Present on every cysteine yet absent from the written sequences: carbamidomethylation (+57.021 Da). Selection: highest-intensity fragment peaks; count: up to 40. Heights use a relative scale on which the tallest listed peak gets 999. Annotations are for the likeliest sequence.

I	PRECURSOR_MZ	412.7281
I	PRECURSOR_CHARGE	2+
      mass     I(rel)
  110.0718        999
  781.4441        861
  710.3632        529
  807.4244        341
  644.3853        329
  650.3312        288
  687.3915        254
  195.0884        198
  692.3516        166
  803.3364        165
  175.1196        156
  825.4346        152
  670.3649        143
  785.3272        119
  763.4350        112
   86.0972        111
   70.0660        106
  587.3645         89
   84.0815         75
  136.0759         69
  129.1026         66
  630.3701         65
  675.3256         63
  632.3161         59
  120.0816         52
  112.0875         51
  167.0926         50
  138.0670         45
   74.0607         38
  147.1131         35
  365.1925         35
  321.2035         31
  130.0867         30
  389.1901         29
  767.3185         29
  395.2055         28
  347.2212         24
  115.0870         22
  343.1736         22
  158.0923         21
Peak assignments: 86.0972 immonium L/I, 110.0718 immonium H, 112.0875 immonium R-NH3, 158.0923 y1-NH3, 167.0926 a2, 175.1196 y1, 195.0884 b2, 365.1925 b4, 630.3701 y5, 670.3649 y6-NH3, 687.3915 y6
Assignment: HGGLK[Carbamyl]NR
ID confidence: good, 90%
Formula: C33H57N15O10
Monoisotopic mass: 823.4413 Da
Matched intensity: 34%
Bonds covered: 4 of 6
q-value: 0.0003

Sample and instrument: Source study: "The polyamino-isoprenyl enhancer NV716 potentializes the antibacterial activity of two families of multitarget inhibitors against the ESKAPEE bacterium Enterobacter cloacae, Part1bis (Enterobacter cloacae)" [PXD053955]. The origin of the sample is Enterobacter cloacae. Experimental condition: strain: ATCC 23355; material: cell lysate; extract: streptavidin enrichment of click-labelled proteins. Digestion protease: trypsin. Data were collected on Q Exactive Plus. Charge deconvolution was applied to those fragments whose charge was readable.